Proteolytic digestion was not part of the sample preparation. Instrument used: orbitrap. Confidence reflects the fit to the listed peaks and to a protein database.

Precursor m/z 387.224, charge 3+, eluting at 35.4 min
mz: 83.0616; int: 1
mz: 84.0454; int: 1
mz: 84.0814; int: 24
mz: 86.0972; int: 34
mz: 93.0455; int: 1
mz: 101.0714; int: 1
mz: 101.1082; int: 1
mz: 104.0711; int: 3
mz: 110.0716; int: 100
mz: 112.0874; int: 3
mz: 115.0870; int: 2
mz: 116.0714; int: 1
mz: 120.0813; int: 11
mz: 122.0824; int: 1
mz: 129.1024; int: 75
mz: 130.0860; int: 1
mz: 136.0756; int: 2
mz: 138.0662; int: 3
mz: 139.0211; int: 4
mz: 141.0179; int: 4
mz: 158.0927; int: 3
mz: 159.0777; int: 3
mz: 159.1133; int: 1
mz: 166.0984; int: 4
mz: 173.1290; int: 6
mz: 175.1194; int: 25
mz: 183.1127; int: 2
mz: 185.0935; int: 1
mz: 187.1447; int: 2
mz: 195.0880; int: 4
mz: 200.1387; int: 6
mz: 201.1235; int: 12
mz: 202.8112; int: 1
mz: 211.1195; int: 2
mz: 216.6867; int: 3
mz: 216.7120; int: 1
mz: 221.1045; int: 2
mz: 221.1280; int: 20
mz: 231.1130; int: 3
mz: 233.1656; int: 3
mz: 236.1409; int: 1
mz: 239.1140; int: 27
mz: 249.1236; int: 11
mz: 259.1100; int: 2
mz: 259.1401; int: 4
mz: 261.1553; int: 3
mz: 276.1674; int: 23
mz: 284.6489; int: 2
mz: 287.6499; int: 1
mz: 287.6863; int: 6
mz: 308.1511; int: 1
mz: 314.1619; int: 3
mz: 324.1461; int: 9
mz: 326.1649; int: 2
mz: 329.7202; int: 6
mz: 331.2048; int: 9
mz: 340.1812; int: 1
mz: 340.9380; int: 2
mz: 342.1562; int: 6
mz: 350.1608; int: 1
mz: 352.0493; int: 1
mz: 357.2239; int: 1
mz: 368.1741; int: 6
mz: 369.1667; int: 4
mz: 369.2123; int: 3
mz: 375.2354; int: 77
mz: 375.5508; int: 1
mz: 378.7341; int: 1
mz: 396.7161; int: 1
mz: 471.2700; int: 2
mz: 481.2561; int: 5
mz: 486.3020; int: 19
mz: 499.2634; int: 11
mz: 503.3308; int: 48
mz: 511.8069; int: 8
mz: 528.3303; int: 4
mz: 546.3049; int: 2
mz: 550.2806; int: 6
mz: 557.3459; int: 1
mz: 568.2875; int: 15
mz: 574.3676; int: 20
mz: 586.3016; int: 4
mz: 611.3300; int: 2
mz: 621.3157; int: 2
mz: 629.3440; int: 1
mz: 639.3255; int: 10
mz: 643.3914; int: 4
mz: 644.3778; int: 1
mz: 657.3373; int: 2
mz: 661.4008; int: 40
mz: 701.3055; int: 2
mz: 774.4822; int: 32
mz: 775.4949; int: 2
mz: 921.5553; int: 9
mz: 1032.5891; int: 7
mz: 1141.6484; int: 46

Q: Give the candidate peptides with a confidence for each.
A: HTFLSAKVTR
Match confidence: 99%

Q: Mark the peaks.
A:
imm H: 110.0716
y3+: 375.2354
y4+: 503.3308
y6+: 661.4008
imm L/I: 86.0972
y7+: 774.4822
b2+: 239.1140
y1+: 175.1194
imm K-NH3: 84.0814
y2+: 276.1674
int. TF-CO: 221.1280
y5+: 574.3676
y4-NH3+: 486.3020
b5-H2O+: 568.2875
int. LS: 201.1235
b4+: 499.2634
int. TF: 249.1236
imm F: 120.0813
b6-H2O+: 639.3255
y8+: 921.5553
y6++: 331.2048
y9++: 511.8069
y5++: 287.6863
b3-H2O+: 368.1741
int. LS-CO: 173.1290
int. AK: 200.1387
b4-H2O+: 481.2561
y2-NH3+: 259.1401
b5+: 586.3016
y6-H2O+: 643.3914
int. TF-H2O: 231.1130
imm R-NH3: 112.0874
y1-NH3+: 158.0927
int. SA: 159.0777
b6+: 657.3373
b2-H2O+: 221.1045
b5-H2O++: 284.6489
a4+: 471.2700
int. LS-H2O: 183.1127
a2+: 211.1195
y5-NH3+: 557.3459
a6+: 629.3440
y6-NH3+: 644.3778
y3-H2O+: 357.2239
imm K: 101.1082

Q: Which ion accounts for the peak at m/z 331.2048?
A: m/z 331.2048, ion y6++, the last 6 residues (SAKVTR), charge 2+.